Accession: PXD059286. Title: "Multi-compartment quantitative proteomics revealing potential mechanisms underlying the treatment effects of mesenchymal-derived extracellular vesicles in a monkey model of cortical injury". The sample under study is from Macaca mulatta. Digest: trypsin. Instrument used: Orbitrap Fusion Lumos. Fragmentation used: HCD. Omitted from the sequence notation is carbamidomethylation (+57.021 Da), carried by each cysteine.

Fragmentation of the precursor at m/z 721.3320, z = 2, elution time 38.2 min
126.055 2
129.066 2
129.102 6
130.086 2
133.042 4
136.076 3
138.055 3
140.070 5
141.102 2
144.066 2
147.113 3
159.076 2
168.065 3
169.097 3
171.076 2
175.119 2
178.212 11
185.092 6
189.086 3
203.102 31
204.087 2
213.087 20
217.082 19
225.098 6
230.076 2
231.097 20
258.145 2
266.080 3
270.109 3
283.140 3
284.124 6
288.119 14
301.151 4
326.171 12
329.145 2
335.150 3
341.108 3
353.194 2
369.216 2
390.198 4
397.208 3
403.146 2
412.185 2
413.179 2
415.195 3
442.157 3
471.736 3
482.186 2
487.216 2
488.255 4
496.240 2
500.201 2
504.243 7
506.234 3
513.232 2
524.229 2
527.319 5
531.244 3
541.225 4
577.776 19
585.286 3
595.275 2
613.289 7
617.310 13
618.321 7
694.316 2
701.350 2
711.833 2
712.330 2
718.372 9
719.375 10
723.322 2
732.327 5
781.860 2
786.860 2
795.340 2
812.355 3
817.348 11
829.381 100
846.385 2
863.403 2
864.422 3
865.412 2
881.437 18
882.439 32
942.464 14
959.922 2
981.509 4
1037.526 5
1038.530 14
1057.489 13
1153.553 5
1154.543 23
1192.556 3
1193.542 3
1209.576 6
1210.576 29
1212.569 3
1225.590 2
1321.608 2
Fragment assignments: y1 = 175.119, y4 = 488.255, y6 = 732.327, y7 = 829.381, y7++ = 415.195, y8 = 942.464, y8++ = 471.736, y9 = 1057.489, y10 = 1154.543, y10++ = 577.776, y11 = 1225.590, b2 = 217.082, b3 = 288.119, b5 = 500.201, b6 = 613.289, y7-NH3 = 812.355, b3-H2O = 270.109, b5-H2O = 482.186, b6-H2O = 595.275, a2 = 189.086, a6 = 585.286, prec-H2O++ = 712.330, internal DAP = 284.124, internal PDL = 326.171, internal APDL = 397.208
Rank 1: TDAPDLPDENQAR, probability 99%
PTMs: none; Molecular formula: C58H92N18O25; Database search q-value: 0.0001; Stretches of unproven order: T1-D2, D8-E9, N10-A12
Looks chimeric with: TEGDGVYTLNNEK (2+, m/z 720.34): y1 = 147.113, b2 = 231.097, y3 = 390.198, b4 = 403.146, y4 = 504.243, y6 = 718.372, y7 = 881.437, y9 = 1037.526, y11 = 1209.576